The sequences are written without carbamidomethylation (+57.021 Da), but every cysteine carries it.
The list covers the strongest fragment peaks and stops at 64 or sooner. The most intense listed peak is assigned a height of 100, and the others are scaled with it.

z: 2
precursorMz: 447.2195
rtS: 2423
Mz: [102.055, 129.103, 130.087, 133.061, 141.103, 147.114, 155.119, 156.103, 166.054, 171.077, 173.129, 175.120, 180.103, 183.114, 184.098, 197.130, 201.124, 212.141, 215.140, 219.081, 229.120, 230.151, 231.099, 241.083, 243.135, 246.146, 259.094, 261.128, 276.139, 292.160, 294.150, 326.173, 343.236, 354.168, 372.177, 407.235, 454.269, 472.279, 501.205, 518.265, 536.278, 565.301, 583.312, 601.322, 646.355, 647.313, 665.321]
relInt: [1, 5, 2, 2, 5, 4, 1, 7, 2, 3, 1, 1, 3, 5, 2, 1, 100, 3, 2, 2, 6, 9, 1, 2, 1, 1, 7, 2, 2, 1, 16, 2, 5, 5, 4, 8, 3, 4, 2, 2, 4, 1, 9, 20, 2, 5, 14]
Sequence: DIEEIM(+15.99)K - 99%
PTMs: oxidation on M6
Molecular formula: C37H64N8O15S
Calculated mass: 892.4212 Da
Error: +3.6 ppm
Neutral mass: 892.424 Da
Order not fixed by the main ion series: D1-I2
Fragment ions: 102.055: Imm-E | 129.103: y1-H2O | 130.087: y1-NH3 | 147.114: y1 | 201.124: a2 | 215.140: internal IE-CO | 229.120: b2 | 230.151: y2-CH4SO | 231.099: internal EE-CO | 241.083: internal EE-H2O | 243.135: internal IE | 259.094: internal EE | 261.128: internal IM(+15.99) | 276.139: y2-H2O | 294.150: y2 | 343.236: y3-CH4SO | 354.168: internal IEE-H2O | 372.177: internal IEE | 407.235: y3 | 472.279: y4-CH4SO | 518.265: y4-H2O | 536.278: y4 | 601.322: y5-CH4SO | 647.313: y5-H2O | 665.321: y5

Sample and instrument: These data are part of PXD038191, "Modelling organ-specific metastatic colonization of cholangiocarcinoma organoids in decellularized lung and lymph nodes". Biological source: Homo sapiens. Decellularized scaffolds homogenized, reduced, alkylated, PNGase F and trypsin digested, C18 stage-tip desalted; nanoLC 90 min gradient, Orbitrap Fusion Lumos, HCD data-dependent acquisition, label-free. The sample: material: decellularized lung tissue. The digesting enzyme was trypsin. Recorded with HCD fragmentation (instrument: Orbitrap Fusion Lumos).